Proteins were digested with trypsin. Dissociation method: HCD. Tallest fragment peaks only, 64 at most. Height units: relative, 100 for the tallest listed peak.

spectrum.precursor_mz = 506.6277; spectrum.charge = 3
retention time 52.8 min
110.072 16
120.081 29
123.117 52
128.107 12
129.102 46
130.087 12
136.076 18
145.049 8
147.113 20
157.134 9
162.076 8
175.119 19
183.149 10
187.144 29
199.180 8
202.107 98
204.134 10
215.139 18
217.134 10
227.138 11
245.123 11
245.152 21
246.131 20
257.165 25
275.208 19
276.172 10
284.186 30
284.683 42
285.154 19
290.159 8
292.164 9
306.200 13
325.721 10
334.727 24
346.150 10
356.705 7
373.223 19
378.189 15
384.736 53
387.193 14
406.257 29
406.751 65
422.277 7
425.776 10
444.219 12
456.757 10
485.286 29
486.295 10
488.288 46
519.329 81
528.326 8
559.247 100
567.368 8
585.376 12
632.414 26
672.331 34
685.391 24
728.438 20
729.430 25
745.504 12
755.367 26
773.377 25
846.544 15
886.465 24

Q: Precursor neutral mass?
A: With 1.00728 as the proton mass, (m/z − 1.00728) × 3 = 1516.861 Da.

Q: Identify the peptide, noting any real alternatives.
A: RATDDITLLPFKK
Estimated probability: 99%

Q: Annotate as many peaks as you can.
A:
immonium F	120.081
y1-H2O	129.102
y1-NH3	130.087
y1	147.113
y2	275.208
PFK internal	373.223
b7-H2O²⁺	378.189
b7²⁺	387.193
y3	422.277
b4	444.219
y4	519.329
b5	559.247
y5	632.414
b6	672.331
y6	745.504
b7-H2O	755.367
b7	773.377
y7	846.544
b8	886.465

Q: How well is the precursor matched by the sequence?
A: Theory gives m/z 506.6277; the error is then 0.0 ppm.